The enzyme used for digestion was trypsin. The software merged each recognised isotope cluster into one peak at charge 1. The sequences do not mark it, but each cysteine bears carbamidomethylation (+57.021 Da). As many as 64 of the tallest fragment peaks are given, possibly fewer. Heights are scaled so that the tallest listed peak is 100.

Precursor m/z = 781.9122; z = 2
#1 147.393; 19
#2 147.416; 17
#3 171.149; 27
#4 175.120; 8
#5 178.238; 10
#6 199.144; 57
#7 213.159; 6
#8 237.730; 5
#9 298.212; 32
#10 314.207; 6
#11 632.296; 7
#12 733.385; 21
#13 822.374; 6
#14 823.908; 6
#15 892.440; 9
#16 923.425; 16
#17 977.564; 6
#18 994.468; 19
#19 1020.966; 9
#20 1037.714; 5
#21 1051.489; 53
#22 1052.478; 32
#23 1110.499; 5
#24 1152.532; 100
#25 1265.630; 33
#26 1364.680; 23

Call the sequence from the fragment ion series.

Precursor at m/z 781.9122 and 2+, hence neutral mass 1561.810 Da.

y ladder (C-terminus first), start = water + proton (19.018):
y1 175.120: +156.102 = R
y 632.296: +457.176 = an unresolved gap
y 822.374: +190.078 = W(+3.99)
y 923.425: +101.051 = T
y 994.468: +71.043 = A
y 1051.489: +57.021 = G
y 1152.532: +101.043 = T
y 1265.630: +113.098 = L/I
y 1364.680: +99.050 = V
Interval from the last y ion to the full peptide (MH+): 198.14 = possibly V + V

b ladder from the N-terminus, baseline proton = 1.007:
b2 199.144: +198.137 = possibly V + V
b3 298.212: +99.068 = V

What the steps support is (198.137 Da)VLTGATW(kyn)(457.176 Da)R; they leave the rest open. L = Leu or Ile.

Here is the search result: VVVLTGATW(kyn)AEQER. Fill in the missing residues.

198.137 = VV (calculated 198.137)
457.176 = AEQE (calculated 457.181)
Whole peptide: calculated 1561.810 Da, measured 1561.810.

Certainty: very likely
Fragment ions: 171.149 [a2], 175.120 [y1], 199.144 [b2], 213.159 [int VL], 298.212 [b3], 314.207 [int VLT], 632.296 [y5], 822.374 [y6], 923.425 [y7], 994.468 [y8], 1051.489 [y9], 1152.532 [y10], 1265.630 [y11], 1364.680 [y12]